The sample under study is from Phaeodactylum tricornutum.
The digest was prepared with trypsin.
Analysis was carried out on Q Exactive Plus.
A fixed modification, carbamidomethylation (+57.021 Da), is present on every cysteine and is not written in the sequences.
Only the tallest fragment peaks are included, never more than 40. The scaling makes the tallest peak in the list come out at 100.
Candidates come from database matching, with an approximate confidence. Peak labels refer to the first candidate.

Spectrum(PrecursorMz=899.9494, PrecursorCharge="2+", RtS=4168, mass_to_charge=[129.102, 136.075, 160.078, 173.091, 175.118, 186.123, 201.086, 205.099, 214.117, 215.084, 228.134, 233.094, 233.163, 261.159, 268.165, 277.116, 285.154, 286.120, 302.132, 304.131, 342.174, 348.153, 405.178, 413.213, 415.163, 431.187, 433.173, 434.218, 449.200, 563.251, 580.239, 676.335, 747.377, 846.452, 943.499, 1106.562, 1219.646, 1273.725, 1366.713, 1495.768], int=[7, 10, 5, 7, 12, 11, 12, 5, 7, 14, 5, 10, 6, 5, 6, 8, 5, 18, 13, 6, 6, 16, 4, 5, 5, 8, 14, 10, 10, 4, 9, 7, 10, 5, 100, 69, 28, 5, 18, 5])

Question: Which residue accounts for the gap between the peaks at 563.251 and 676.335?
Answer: Here the gap is 113.084, a match for leucine or isoleucine (L/I) with its residue mass of 113.084.

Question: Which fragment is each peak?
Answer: 943.499 is y_9, 1106.562 is y_10, 1219.646 is y_11, 286.120 is b_3-H2O, 1366.713 is y_12, 348.153 is internal AEF, 433.173 is b_4, 215.084 is b_2-H2O, 302.132 is internal TAE, 175.118 is y_1, 201.086 is internal AE, 434.218 is y_4, 136.075 is immonium Y, 449.200 is internal TAEF, 233.094 is b_2, 747.377 is y_7, 580.239 is b_5, 277.116 is internal EF, 173.091 is internal TA, 676.335 is y_6, 268.165 is internal PVA, 233.163 is internal FI-CO, 304.131 is b_3, 261.159 is internal FI, 205.099 is a_2, 846.452 is y_8, 1495.768 is y_13, 415.163 is b_4-H2O, 563.251 is y_5, 405.178 is a_4

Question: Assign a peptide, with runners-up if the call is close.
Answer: MTAEFIYPVAIEAGMR, 99%

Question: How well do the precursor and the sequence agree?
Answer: The deviation from the calculated m/z of 899.9470 is +2.7 ppm.

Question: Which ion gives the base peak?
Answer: Assignment for m/z 943.499: y_9, i.e. the last 9 residues (PVAIEAGMR), charge 1+.